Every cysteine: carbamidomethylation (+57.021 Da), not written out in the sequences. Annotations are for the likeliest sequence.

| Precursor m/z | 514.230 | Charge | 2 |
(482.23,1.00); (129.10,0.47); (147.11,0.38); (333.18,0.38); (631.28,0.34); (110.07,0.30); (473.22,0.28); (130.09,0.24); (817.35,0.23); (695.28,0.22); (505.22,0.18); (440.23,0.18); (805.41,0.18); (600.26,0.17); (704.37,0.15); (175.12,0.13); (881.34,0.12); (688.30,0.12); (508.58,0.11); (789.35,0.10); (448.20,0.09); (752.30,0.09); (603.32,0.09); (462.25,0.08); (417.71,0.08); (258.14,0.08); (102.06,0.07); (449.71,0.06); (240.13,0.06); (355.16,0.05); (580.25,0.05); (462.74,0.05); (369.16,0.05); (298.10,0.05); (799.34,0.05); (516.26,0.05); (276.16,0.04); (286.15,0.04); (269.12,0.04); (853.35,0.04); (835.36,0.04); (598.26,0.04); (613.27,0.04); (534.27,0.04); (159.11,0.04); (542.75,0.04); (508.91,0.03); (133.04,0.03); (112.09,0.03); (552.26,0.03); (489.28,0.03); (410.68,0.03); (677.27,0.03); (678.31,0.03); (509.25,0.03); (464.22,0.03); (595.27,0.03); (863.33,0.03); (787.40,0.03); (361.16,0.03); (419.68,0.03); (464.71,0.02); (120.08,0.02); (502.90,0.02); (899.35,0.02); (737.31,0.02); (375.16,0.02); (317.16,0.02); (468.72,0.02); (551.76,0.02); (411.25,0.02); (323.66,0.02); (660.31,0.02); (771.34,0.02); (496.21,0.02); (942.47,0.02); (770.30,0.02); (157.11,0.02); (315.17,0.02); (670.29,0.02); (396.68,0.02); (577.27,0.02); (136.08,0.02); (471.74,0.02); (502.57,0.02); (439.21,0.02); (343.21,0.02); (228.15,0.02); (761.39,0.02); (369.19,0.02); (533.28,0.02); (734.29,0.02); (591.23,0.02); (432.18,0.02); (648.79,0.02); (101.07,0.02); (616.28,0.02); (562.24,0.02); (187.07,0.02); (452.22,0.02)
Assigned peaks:
482.23 → precursor-CH4SO²⁺
129.10 → y1-H2O
147.11 → y1
333.18 → y3
631.28 → b5-CH4SO
130.09 → y1-NH3
817.35 → b7-CH4SO
695.28 → b5
505.22 → precursor-H2O²⁺
881.34 → b7
688.30 → b6-CH4SO
448.20 → y4
752.30 → b6
417.71 → y7-CH4SO²⁺
258.14 → y2-H2O
102.06 → a1
449.71 → y7²⁺
580.25 → b4
516.26 → b4-CH4SO
276.16 → y2
286.15 → b2
269.12 → b2-NH3
853.35 → a7
112.09 → imm. R-NH3
552.26 → a4
677.27 → b5-H2O
678.31 → y6-CH4SO
595.27 → y5
863.33 → b7-H2O
120.08 → imm. F
315.17 → y3-H2O
369.19 → b3-CH4SO
734.29 → b6-H2O
562.24 → b4-H2O
First choice: ERM[Oxidation]FN[Deamidated]GEK
Chance of being right: 99%
Competing matches: none
Share of listed intensity explained: 59%; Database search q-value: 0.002; Protein's organism: Homo sapiens; Neutral mass: 1026.445 Da

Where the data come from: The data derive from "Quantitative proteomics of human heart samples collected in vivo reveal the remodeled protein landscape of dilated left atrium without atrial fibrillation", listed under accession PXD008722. The origin of the sample is Homo sapiens. The sample: material: right atrium biopsy; clinical group: mitral valve regurgitation; fraction: 7. The peptides come from proteins digested with trypsin. Spectra were acquired by HCD fragmentation; the instrument was Q Exactive.